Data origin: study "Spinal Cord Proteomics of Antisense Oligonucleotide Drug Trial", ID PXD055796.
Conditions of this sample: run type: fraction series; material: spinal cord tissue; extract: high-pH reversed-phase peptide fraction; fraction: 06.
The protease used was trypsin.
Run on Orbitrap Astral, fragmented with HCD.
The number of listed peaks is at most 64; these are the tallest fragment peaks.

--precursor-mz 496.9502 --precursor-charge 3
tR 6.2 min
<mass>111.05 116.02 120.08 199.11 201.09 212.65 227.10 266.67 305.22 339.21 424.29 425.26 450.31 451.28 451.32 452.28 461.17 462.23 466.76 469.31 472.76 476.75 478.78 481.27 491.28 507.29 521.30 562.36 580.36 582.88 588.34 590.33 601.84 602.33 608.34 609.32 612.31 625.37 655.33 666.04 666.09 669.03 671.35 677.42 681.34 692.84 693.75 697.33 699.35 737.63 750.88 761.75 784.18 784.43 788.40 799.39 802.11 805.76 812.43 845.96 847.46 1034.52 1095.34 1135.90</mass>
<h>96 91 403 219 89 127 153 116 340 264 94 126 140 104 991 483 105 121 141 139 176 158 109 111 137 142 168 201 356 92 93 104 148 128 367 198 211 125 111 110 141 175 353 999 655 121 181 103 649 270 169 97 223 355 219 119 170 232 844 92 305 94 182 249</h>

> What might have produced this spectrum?
[TMTpro]-FC[Carbamidomethyl]SLPEK[TMTpro] (prob. 98%)

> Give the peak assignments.
120.08: imm(F), 199.11: int. PE-CO, 227.10: int. PE, 339.21: y3++, 424.29: a1, 451.32: y1, 452.28: b1, 491.28: precursor-NH3+++, 562.36: y2-H2O, 580.36: y2, 612.31: b2, 671.35: a3, 677.42: y3, 681.34: b3-H2O, 699.35: b3, 784.43: a4, 812.43: b4